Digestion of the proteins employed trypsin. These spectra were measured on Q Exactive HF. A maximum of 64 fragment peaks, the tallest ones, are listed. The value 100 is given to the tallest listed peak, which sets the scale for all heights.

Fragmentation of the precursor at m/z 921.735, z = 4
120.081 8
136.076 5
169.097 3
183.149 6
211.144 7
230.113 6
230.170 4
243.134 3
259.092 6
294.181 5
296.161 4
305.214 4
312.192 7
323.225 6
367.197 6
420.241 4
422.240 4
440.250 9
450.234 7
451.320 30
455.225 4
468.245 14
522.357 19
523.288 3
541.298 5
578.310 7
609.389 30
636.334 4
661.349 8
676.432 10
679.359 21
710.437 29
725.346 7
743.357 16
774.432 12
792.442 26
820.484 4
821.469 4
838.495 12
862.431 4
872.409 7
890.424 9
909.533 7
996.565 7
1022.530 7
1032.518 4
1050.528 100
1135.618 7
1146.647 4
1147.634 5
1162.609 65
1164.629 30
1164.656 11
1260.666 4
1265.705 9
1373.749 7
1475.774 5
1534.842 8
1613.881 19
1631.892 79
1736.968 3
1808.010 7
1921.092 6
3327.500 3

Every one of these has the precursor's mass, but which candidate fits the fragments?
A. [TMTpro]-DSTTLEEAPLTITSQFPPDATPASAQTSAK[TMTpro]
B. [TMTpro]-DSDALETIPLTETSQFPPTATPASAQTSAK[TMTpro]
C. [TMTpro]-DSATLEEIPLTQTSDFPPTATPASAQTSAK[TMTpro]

C.

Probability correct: 99%
Assigned peaks: 120.081: F immonium, 169.097: int(PA), 183.149: int(IP-CO), 211.144: int(IP), 230.113: int(TQ), 243.134: int(LE), 259.092: int(EE), 294.181: int(PLT-H2O), 296.161: int(PPT), 305.214: intact tag, 312.192: int(PLT), 367.197: int(PPTA), 420.241: b1, 440.250: int(PLTQ), 451.320: y1, 455.225: int(PASAQ), 468.245: int(PPTAT), 522.357: y2, 541.298: int(PLTQT), 578.310: b3, 609.389: y3, 661.349: b4-H2O, 679.359: b4, 710.437: y4, 774.432: b5-H2O, 792.442: b5, 820.484: y5-H2O, 821.469: y5-NH3, 838.495: y5, 909.533: y6, 996.565: y7, 1022.530: a7, 1032.518: b7-H2O, 1050.528: b7, 1146.647: y9-H2O, 1147.634: y9-NH3, 1164.656: y9, 1260.666: b9, 1265.705: y10, 1373.749: b10, 1534.842: y13, 1613.881: y14-H2O, 1631.892: y14